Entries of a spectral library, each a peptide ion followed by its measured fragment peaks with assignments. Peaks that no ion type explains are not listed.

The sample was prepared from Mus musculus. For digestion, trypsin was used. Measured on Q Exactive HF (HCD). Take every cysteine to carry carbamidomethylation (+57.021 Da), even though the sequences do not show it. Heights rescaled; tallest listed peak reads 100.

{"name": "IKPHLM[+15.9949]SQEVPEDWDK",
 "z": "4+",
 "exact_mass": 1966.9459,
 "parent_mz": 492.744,
 "ms2": [[102.06, 21, "imm. E"], [104.05, 19, "imm. M"], [110.07, 18, "imm. H"], [129.10, 100, "y1-H2O"], [130.09, 13, "y1-NH3"], [147.11, 25, "y1"], [242.19, 16, "b2"], [342.13, 18, "PED internal"], [395.17, 35, "y6²⁺"], [448.22, 15, "y3"], [476.26, 22, "b8²⁺"], [540.78, 20, "b9²⁺"], [563.25, 16, "y4"], [643.24, 10, "PEDWD internal"], [692.29, 12, "y5"], [789.34, 56, "y6"]]}
Probability correct: 0.99

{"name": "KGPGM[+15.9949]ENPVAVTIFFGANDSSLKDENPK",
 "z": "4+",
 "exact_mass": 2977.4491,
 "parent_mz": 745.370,
 "ms2": [[120.08, 44, "imm. F"], [129.10, 43, "y1-H2O"], [147.11, 23, "y1"], [187.14, 24, "TI-CO internal"], [201.12, 16, "VT internal"], [215.14, 21, "TI internal"], [244.09, 15, "EN internal"], [244.17, 43, "y2"], [365.66, 32, "b7²⁺"], [414.19, 26, "b8²⁺"], [463.72, 19, "b9²⁺"], [487.25, 19, "y4"], [499.24, 36, "b10²⁺"], [590.30, 43, "b12-H2O²⁺"], [599.30, 18, "b12²⁺"], [659.32, 16, "y12²⁺"], [687.83, 69, "y13²⁺"], [730.32, 89, "b7"], [761.36, 75, "y14²⁺"], [834.90, 100, "y15²⁺"], [891.43, 24, "y16²⁺"], [926.44, 37, "b9"], [941.96, 24, "y17²⁺"], [997.48, 44, "b10"], [1017.52, 19, "y9"], [1027.01, 19, "y19²⁺"], [1374.65, 24, "y13"]]}
Probability correct: 0.99

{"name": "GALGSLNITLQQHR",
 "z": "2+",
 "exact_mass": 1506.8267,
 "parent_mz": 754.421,
 "ms2": [[101.07, 15, "a2"], [110.07, 15, "imm. H"], [175.12, 48, "y1"], [201.12, 9, "SL internal"], [228.13, 11, "LN internal"], [240.13, 11, "LGS-H2O internal"], [242.15, 17, "b3"], [258.15, 11, "LGS internal"], [299.17, 10, "b4"], [312.18, 24, "y2"], [358.21, 12, "a5"], [368.19, 16, "b5-H2O"], [386.20, 13, "b5"], [440.24, 21, "y3"], [481.28, 11, "b6-H2O"], [505.28, 9, "y8²⁺"], [568.30, 33, "y4"], [633.85, 18, "y11²⁺"], [681.38, 37, "y5"], [690.39, 16, "y12²⁺"], [745.91, 12, "parent-NH3²⁺"], [782.43, 100, "y6"], [895.51, 39, "y7"], [1009.56, 77, "y8"], [1122.64, 24, "y9"], [1209.67, 12, "y10"], [1266.70, 24, "y11"]]}
Probability correct: 0.99

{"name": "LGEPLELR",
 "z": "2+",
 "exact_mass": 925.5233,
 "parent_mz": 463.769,
 "ms2": [[102.06, 25, "imm. E"], [143.12, 8, "a2"], [171.11, 39, "b2"], [175.12, 19, "y1"], [183.15, 6, "PL-CO internal"], [187.07, 9, "GE internal"], [211.14, 4, "PL internal"], [288.20, 24, "y2"], [300.16, 9, "b3"], [314.19, 32, "y5²⁺"], [340.19, 4, "EPL internal"], [417.25, 13, "y3"], [530.33, 15, "y4"], [627.38, 100, "y5"], [756.43, 9, "y6"], [795.44, 4, "y7-H2O"], [813.45, 41, "y7"]]}
Probability correct: 0.99